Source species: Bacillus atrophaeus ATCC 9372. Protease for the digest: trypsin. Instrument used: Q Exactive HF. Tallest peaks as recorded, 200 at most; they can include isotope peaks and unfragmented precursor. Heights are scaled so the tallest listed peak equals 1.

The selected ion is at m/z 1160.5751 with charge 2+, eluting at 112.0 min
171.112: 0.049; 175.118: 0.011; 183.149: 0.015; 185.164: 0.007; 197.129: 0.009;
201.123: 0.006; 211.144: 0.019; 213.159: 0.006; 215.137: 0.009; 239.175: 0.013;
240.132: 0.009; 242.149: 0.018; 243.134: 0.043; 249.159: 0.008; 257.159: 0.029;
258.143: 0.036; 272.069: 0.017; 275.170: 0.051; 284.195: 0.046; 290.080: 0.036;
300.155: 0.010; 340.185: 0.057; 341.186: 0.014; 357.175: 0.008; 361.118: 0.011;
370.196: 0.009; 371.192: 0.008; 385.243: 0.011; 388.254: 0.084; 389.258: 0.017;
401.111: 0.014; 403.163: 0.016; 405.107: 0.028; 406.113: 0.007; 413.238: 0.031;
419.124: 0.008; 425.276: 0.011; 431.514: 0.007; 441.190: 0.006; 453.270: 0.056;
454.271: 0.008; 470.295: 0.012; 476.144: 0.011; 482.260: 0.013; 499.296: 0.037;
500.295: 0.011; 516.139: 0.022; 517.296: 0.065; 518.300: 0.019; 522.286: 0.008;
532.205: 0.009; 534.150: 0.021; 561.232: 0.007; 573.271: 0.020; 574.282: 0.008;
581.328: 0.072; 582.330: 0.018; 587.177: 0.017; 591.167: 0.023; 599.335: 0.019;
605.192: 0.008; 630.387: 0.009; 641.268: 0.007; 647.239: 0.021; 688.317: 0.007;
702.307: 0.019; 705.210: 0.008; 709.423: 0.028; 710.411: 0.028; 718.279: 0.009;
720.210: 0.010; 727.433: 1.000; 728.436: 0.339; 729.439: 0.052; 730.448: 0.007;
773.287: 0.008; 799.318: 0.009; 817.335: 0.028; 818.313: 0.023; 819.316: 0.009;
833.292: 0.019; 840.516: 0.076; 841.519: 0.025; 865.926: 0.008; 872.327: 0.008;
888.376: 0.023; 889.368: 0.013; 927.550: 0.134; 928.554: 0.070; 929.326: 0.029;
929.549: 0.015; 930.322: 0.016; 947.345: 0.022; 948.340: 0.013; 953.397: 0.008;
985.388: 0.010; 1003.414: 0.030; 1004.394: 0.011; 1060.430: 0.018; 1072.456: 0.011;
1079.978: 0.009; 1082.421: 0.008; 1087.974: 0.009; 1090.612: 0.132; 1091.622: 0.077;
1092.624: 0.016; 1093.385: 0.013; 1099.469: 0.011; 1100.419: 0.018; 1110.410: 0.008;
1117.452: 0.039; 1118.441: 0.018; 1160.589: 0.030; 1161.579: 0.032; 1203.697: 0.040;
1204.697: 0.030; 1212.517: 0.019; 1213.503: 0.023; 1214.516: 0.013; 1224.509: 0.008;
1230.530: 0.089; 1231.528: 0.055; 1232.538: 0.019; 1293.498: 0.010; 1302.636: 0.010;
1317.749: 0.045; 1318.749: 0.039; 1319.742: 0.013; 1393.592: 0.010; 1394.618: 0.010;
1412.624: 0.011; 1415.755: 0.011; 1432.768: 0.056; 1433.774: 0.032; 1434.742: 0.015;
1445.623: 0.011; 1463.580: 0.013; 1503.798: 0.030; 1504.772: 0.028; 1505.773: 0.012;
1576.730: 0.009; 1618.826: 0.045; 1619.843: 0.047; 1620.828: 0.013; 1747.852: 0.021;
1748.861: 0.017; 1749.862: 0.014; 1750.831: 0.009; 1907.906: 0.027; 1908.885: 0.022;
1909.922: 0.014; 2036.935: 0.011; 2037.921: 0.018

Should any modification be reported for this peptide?
Yes, specifically carbamidomethylation on C5.

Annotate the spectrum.
y6 at 727.433, y6 13C at 728.436, y8 at 927.550, y9 at 1090.612, b11 at 1230.530, y3 at 388.254, y9 13C at 1091.622, y7 at 840.516, internal PLELQ at 581.328, y8 13C at 928.554, y4 at 517.296, internal PLE at 340.185, internal IPLE at 453.270, y12 at 1432.768, b11 13C at 1231.528, y6 13C2 at 729.439, y2 at 275.170, b2 at 171.112, y14 13C at 1619.843, b3 at 284.195, y11 at 1317.749, y14 at 1618.826, internal IE at 243.134, y10 at 1203.697, b10 at 1117.452, y11 13C at 1318.749, y2-NH3 at 258.143, internal EC(cam) at 290.080, y12 13C at 1433.774, b4 at 413.238, y10 13C at 1204.697, y13 at 1503.798, y2-H2O at 257.159, internal C(cam)ED at 405.107, y6-H2O at 709.423, y6-NH3 at 710.411, b7 at 817.335, y16 at 1907.906, y7 13C at 841.519, b8 at 888.376, b11-NH3 at 1213.503, y15 at 1747.852, internal EC(cam)ED at 534.150, b5 at 573.271, b11 13C2 at 1232.538, y4 13C at 518.300, internal IP at 211.144, b6 at 702.307, b11-H2O at 1212.517, internal PLELQ 13C at 582.330, b10-NH3 at 1100.419, y17 13C at 2037.921, internal LQ at 242.149, y3 13C at 389.258, y15 13C at 1748.861, internal EC(cam)-H2O at 272.069, internal IEC(cam) at 403.163, y9 13C2 at 1092.624, internal IP-CO at 183.149, internal EC(cam)E-H2O at 401.111, y15 13C2 at 1749.862, internal PLE 13C at 341.186, b13-NH3 at 1463.580, y11 13C2 at 1319.742, b11-NH3 13C at 1214.516, y12-NH3 at 1415.755, a4 at 385.243, internal C(cam)EDA at 476.144, y17 at 2036.935, b12 at 1393.592, b9-H2O at 985.388, y5 at 630.387, internal IEC(cam)E at 532.205, b7-H2O at 799.318, internal IE-CO at 215.137, internal ELQ at 371.192, internal EC(cam)E at 419.124, internal IPLE 13C at 454.271, y15-NH3(2+) at 865.926, y6 13C3 at 730.448, internal VI-CO at 185.164, internal C(cam)ED 13C at 406.113, internal SI at 201.123, internal VI at 213.159

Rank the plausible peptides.
  AVIEC(cam)EDADNLYSIPLELQK: 0.99

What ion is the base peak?
m/z 727.433 is identified as y6, representing the last 6 residues (PLELQK), charge 1+.

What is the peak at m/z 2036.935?
The signal at m/z 2036.935 corresponds to y17, namely the last 17 residues (ECEDADNLYSIPLELQK), charge 1+.